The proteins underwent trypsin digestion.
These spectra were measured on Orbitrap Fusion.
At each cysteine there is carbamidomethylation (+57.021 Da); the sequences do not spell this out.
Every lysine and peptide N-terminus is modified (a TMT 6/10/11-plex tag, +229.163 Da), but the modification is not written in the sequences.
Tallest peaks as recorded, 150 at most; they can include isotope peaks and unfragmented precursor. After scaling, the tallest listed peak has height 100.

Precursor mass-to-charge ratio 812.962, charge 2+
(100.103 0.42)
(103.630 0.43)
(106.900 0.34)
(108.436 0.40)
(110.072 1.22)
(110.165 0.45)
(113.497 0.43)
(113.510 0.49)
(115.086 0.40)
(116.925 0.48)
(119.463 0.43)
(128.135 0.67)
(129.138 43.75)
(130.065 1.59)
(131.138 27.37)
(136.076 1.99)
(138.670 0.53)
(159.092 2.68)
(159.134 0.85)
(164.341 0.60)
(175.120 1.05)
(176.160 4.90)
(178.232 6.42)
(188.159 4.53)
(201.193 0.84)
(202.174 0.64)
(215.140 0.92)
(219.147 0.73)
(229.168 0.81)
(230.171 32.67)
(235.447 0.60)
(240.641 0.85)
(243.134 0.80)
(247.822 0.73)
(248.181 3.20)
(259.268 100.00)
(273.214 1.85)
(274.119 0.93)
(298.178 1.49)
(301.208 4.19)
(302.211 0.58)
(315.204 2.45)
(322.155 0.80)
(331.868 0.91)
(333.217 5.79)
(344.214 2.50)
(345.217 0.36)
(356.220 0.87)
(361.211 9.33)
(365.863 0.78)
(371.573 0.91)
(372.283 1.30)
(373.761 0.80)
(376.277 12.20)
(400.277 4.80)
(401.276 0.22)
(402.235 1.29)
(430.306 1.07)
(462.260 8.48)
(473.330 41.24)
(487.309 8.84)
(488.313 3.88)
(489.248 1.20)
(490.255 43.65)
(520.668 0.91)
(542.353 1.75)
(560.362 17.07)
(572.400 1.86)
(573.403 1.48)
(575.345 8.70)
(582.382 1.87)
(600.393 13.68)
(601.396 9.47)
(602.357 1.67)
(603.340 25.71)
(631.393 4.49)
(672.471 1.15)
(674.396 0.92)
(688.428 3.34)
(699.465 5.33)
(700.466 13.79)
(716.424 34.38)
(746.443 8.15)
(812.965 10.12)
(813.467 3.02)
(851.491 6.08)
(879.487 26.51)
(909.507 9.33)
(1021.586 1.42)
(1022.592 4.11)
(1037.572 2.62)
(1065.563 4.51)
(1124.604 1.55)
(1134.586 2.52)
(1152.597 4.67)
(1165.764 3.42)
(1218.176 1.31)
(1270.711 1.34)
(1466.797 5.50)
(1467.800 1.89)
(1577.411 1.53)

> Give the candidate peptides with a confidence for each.
MEILYWSPK
Certainty: 99%
Other possibilities: nothing close

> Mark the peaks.
376.277 y1+ | 473.330 y2+ | 560.362 y3+ | 746.443 y4+ | 909.507 y5+ | 1022.592 y6+ | 361.211 b1+ | 490.255 b2+ | 603.340 b3+ | 716.424 b4+ | 879.487 b5+ | 1065.563 b6+ | 1152.597 b7+ | 542.353 y3-H2O+ | 1134.586 b7-H2O+ | 333.217 a1+ | 462.260 a2+ | 575.345 a3+ | 688.428 a4+ | 851.491 a5+ | 1037.572 a6+ | 1124.604 a7+ | 812.965 prec++ | 215.140 int(EI-CO) | 243.134 int(EI) | 274.119 int(WS) | 356.220 int(EIL) | 136.076 imm Y | 159.092 imm W | 230.171 tag ion | 128.135 reporter | 129.138 reporter | 131.138 reporter | 813.467 prec++ M+1

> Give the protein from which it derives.
Putative acetyltransferase YjbC (yjbC, O31601), residues 130 to 138.

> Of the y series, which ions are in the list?
y1, y2, y3, y4, y5 and y6.

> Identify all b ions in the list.
b1, b2, b3, b4, b5, b6 and b7.